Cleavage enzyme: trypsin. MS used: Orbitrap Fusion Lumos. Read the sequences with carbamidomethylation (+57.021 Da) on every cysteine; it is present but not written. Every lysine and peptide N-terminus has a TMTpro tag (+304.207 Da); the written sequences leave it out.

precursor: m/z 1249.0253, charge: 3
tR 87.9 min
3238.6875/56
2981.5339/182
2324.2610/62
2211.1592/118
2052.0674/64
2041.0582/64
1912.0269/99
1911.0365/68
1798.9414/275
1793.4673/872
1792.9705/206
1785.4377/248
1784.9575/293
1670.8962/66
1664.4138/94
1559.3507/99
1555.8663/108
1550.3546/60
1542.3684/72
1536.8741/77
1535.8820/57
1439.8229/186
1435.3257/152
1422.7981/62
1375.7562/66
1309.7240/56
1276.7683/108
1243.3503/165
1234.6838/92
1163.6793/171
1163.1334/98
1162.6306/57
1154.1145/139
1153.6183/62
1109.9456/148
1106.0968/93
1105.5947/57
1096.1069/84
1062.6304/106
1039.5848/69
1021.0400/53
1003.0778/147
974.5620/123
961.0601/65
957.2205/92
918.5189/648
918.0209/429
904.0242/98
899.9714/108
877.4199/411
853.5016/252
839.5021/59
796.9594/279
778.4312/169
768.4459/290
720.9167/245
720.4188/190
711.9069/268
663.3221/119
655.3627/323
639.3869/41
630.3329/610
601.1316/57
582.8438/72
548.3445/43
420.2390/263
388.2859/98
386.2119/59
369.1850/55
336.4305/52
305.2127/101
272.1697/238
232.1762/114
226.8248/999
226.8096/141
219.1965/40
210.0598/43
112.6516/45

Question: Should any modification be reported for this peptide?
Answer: Negative.

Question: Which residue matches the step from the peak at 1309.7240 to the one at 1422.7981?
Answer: The distance between the peaks is 113.0741, which fits the residue mass of leucine or isoleucine (L/I), 113.0841.

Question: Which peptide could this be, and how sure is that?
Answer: DNEVDKILGLEIGADDYITKPFNPR [99%]

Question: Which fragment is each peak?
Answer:
m/z 918.5189: b11 2+ isotope
m/z 630.3329: y5
m/z 918.0209: b11 2+
m/z 877.4199: b5
m/z 655.3627: b6 2+
m/z 768.4459: b8 2+
m/z 796.9594: b9 2+
m/z 711.9069: b7 2+
m/z 420.2390: b1
m/z 853.5016: b10 2+
m/z 720.9167: y9 2+ isotope
m/z 272.1697: y2
m/z 720.4188: y9 2+
m/z 1439.8229: y9
m/z 1163.6793: y7
m/z 1243.3503: p-NH3 3+
m/z 1003.0778: b13 2+
m/z 1154.1145: b16 2+ isotope
m/z 974.5620: b12 2+
m/z 663.3221: b3
m/z 1276.7683: y8
m/z 1062.6304: y6
m/z 305.2127: tag ion
m/z 1912.0269: y14 isotope
m/z 1106.0968: y17 2+ isotope
m/z 1096.1069: b15 2+
m/z 1536.8741: b8 isotope
m/z 1911.0365: y14
m/z 1422.7981: b7
m/z 1153.6183: b16 2+
m/z 386.2119: y3
m/z 1535.8820: b8
m/z 1105.5947: y17 2+
m/z 1309.7240: b6
m/z 369.1850: y3-NH3

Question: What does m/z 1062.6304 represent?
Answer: Peak at m/z 1062.6304, assigned y6: the last 6 residues (KPFNPR), charge 1+.

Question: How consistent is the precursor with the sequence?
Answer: Theoretical m/z = 1249.0258, thus error = -0.4 ppm.